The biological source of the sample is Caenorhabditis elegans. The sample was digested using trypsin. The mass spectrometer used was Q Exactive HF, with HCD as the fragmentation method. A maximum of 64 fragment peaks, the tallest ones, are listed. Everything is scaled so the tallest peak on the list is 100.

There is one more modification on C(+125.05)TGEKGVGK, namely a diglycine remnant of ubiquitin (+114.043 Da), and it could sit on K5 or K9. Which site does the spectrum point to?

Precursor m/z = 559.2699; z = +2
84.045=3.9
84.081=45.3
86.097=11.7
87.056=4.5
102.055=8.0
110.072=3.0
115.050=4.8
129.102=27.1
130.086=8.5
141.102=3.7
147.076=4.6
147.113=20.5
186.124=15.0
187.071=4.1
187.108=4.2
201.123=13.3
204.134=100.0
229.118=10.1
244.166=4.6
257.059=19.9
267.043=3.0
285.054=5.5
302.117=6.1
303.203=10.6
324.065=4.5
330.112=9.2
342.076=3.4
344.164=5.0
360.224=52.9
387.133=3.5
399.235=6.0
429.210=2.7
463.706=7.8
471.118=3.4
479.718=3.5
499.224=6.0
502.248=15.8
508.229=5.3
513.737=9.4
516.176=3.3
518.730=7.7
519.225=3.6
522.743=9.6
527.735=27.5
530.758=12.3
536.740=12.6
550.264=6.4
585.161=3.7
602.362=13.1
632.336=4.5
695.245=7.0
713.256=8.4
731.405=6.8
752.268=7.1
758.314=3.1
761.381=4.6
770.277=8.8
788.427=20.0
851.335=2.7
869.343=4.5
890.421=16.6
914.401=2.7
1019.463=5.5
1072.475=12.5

Judged by y1 at 147.113, y2 at 204.134 and y4 at 360.224, the fit is to K5 and not to K9. The modification is located at K5, i.e. C(+125.05)TGEK(+114.04)GVGK.

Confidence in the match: confident
Peak labels:
84.045: imm. E-H2O
84.081: imm. K-NH3
102.055: imm. E
129.102: y1-H2O
130.086: y1-NH3
147.113: y1
186.124: y2-H2O
187.108: y2-NH3
204.134: y2
302.117: a2
303.203: y3
330.112: b2
360.224: y4
387.133: b3
399.235: K(+114.04)GV internal
429.210: GEK(+114.04) internal
516.176: b4
550.264: precursor-H2O++
602.362: y5
731.405: y6
758.314: b5
788.427: y7
914.401: b7